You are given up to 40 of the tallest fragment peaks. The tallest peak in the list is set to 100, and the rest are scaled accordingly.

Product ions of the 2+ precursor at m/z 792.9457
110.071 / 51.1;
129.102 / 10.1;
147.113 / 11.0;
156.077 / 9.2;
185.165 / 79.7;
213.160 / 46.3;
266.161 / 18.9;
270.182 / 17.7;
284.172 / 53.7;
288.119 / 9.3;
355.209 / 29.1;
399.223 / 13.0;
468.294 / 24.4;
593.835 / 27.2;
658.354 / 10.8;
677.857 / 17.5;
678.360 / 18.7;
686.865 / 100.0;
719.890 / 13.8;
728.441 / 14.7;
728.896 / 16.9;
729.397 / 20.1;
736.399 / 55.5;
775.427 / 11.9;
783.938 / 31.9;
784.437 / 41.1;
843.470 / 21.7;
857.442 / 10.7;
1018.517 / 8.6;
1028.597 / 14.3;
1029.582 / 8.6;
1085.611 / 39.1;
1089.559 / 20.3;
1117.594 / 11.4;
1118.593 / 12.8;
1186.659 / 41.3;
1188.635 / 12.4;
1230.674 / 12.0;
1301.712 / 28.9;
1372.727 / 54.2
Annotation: 147.113 (y1 +K), 284.172 (y2 +H), 355.209 (y3 +A), 468.294 (y4 +L), 728.441 (y6 +FI), 843.470 (y7 +D), 1028.597 (y9 +GK), 1085.611 (y10 +G), 1186.659 (y11 +T), 593.835 (y11²⁺), 658.354 (y12²⁺ +E), 1372.727 (y13 +G), 686.865 (y13²⁺), 736.399 (y14²⁺ +V), 213.160 (b2 +IV), 270.182 (b3 +G), 399.223 (b4 +E), 857.442 (b9), 1117.594 (b11 +FI), 1230.674 (b12 +L), 1301.712 (b13 +A), 719.890 (b14²⁺ +H), 129.102 (y1-H2O), 266.161 (y2-H2O), 677.857 (y13-H2O²⁺), 185.165 (a2), 783.938 (prec-H2O²⁺), 288.119 (int(GET)), 110.071 (immonium H), 678.360 (y13-H2O²⁺ M+1), 784.437 (prec-H2O²⁺ M+1), 1118.593 (b11 M+1)
Peptide: IVGETGGKDFILAHK, probability 99%
Formula: C72H117N19O21; Matched intensity: 90%; Bond coverage: 12 of 14; Protein match: L-glutamate gamma-semialdehyde dehydrogenase (Celly_0635, F0RB68); Protein positions: 290-304; Organism: Cellulophaga lytica; Order not shown by the fragments: G7-K8, F10-I11

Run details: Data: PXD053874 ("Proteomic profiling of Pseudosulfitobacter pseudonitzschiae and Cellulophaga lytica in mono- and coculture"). Species in the dataset: Cellulophaga lytica and Pseudosulfitobacter pseudonitzschiae. The sample: material: cells from agar colonies; medium: RMAR agar (1.2% agar). Protease: trypsin. The peptide ions were fragmented by HCD; the mass spectrometer was Orbitrap Exploris 480.